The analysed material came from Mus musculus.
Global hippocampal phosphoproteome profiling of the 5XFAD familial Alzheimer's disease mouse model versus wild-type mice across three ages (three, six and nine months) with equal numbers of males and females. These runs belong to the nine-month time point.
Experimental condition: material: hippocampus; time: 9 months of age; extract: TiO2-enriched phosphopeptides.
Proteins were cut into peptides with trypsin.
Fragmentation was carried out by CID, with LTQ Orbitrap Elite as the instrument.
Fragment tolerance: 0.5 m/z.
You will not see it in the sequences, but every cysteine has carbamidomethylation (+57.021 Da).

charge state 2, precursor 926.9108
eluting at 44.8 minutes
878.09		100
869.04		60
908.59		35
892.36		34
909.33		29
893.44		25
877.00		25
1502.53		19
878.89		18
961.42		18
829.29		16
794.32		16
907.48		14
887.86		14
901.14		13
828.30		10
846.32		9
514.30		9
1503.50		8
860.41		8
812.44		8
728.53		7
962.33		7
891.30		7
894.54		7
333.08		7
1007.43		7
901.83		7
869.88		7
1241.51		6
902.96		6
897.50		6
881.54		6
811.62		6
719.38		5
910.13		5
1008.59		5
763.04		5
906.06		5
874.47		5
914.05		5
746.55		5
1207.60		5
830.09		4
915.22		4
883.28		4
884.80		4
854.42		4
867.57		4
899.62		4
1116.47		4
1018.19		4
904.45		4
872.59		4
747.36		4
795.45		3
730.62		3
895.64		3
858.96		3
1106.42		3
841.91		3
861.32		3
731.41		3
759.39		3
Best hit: TELCENVDPNS[Phospho]PAAKK
Match confidence: highly likely
Formula: C73H122N21O31PS; Calculated monoisotopic mass: 1851.8074 Da; Precursor mass error: -0.2 ppm; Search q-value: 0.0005; Protein's organism: Mus musculus; Neutral mass: 1851.807 Da
Ions assigned: 514.30 (y5), 719.38 (a6), 763.04 (y14-H3PO4(2+)), 794.32 (y8-H3PO4), 828.30 (b7-H2O), 829.29 (b7-NH3), 846.32 (b7), 874.47 (y8-H2O), 878.09 (precursor-H3PO4(2+)), 892.36 (y8), 909.33 (y9-H3PO4), 961.42 (b8), 962.33 (b8 iso1), 1007.43 (y9), 1106.42 (y10), 1241.51 (b11-H3PO4)